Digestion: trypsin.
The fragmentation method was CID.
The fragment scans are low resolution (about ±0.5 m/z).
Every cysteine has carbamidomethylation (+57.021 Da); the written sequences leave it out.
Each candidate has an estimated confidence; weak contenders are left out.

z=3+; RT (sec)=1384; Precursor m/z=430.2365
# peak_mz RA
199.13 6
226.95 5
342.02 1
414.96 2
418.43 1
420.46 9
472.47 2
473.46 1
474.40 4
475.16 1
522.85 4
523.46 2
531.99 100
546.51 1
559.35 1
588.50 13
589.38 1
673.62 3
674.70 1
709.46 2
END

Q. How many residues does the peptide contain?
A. Residue count: 12.

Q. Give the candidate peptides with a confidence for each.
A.
  LIDTHYGAIASK: 99%

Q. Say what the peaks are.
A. 709.46 (y7) | 474.40 (y9 2+ +TH) | 531.99 (y10 2+ +D) | 588.50 (y11 2+ +I) | 522.85 (y10-H2O 2+) | 199.13 (a2)